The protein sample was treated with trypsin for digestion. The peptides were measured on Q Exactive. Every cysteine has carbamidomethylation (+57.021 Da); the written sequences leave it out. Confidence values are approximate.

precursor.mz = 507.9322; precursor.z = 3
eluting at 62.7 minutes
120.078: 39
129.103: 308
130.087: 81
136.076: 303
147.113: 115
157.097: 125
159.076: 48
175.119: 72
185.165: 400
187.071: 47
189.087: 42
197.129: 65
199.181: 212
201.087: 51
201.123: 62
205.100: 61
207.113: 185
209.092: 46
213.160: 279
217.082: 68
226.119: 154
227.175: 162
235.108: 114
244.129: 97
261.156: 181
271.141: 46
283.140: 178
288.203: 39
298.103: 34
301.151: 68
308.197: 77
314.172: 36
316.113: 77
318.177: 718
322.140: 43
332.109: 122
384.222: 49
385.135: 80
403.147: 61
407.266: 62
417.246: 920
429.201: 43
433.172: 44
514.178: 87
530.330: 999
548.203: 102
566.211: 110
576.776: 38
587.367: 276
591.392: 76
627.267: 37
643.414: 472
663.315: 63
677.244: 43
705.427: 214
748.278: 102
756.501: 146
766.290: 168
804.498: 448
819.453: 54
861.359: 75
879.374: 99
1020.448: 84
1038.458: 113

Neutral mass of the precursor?
Neutral mass: 1520.775 Da; formula: (m/z − 1.00728) × 3.

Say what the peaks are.
y(1)-H2O	129.10
y(1)-NH3	130.09
imm. Y	136.08
y(1)	147.11
int(VG)	157.10
int(AS)	159.08
int(LV-CO)	185.17
int(DA)	187.07
int(SE-CO)	189.09
int(LL-CO)	199.18
int(AE)	201.09
a(2)	207.11
int(LV)	213.16
int(SE)	217.08
int(LL)	227.18
b(2)	235.11
y(2)-NH3	244.13
y(2)	261.16
int(VGN)	271.14
int(EDA-H2O)	298.10
y(3)-NH3	301.15
int(AEL)	314.17
int(EDA)	316.11
y(3)	318.18
b(3)	322.14
int(SED)	332.11
int(LVGN)	384.22
int(ASED)	403.15
y(4)	417.25
int(DAEL)	429.20
b(4)-H2O	433.17
y(5)	530.33
b(5)-H2O	548.20
b(5)	566.21
y(6)	643.41
b(7)-H2O	748.28
y(7)	756.50
b(7)	766.29
b(8)-H2O	861.36
b(8)	879.37

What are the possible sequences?
1) YASEDAELLLVGNK (high, 99%)

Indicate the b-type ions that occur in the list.
b2, b3, b5, b7 and b8.

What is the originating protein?
Ras-related protein Rab-12 (RAB12, Q6IQ22, Homo sapiens), residues 143 to 156; it is shared, with other genes numbering 1.

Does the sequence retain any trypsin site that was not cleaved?
None.